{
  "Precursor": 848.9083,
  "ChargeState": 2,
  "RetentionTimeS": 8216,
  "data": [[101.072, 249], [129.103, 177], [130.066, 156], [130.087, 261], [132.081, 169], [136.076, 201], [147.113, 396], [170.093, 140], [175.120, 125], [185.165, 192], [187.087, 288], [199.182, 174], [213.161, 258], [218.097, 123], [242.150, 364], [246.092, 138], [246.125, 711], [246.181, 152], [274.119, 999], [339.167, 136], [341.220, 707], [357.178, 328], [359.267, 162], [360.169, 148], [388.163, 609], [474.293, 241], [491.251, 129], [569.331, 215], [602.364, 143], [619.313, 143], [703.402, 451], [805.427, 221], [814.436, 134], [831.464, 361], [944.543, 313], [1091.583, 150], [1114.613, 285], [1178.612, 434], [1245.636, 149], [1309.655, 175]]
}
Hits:
- SWNMSM[+15.9949]LQTQDLVK | 0.99
PTMs: oxidation on M6 | Formula: C72H117N19O24S2 | Calculated monoisotopic mass: 1695.7960 Da | Precursor error: +3.5 ppm | Intensity explained: 72% | Protein's organism: Homo sapiens | Observed mass: 1695.802 Da
Fragment annotation: 101.072 -> imm(Q), 129.103 -> y1-H2O+, 130.087 -> y1-NH3+, 147.113 -> y1+, 185.165 -> internal LV-CO, 213.161 -> internal LV, 218.097 -> internal NM-CO, 242.150 -> internal LQ, 246.092 -> internal NM, 246.125 -> a2+, 246.181 -> y2+, 274.119 -> b2+, 357.178 -> internal QDL, 359.267 -> y3+, 360.169 -> a3+, 388.163 -> b3+, 474.293 -> y4+, 703.402 -> y6+, 814.436 -> y7-NH3+, 831.464 -> y7+, 944.543 -> y8+, 1091.583 -> y9+, 1114.613 -> y10-CH4SO+, 1178.612 -> y10+, 1309.655 -> y11+

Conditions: Species sampled: Homo sapiens. Sample conditions: method: Q Exactive, LC-MS/MS. Tandem mass spectra were obtained by HCD.